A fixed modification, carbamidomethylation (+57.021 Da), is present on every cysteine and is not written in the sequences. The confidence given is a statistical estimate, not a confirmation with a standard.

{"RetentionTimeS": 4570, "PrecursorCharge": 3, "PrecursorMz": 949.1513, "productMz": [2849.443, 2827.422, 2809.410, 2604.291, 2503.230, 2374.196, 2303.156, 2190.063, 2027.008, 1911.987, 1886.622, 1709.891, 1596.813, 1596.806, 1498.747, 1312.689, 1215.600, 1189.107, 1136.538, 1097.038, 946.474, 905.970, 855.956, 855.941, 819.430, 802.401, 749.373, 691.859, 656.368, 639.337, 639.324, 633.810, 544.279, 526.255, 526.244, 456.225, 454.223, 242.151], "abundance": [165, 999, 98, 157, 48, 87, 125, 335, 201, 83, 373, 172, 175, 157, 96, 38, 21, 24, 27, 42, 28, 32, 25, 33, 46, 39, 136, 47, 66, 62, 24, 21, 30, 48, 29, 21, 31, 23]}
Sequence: QLTEALYDTTLVN[Deamidated]GSVAEHGGLISAER
Match confidence: highly likely
Mods: deamidation on N13
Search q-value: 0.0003
Observed mass: 2844.432 Da
Residues the ladder does not order: Q1-L2, G14-R27
Peak annotations: 691.86 is y14++, 749.37 is y15++, 1596.81 is y16+, 1709.89 is y17+, 905.97 is y18++, 1911.99 is y19+, 2027.01 is y20+, 2190.06 is y21+, 2303.16 is y22+, 2374.20 is y23+, 2503.23 is y24+, 2604.29 is y25+, 242.15 is b2+, 656.37 is b6+, 819.43 is b7+, 1136.54 is b10+, 526.26 is b5-NH3+, 639.34 is b6-NH3+, 802.40 is b7-NH3+

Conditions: Proteolytic enzyme: trypsin. The instrument in this experiment was timsTOF HT.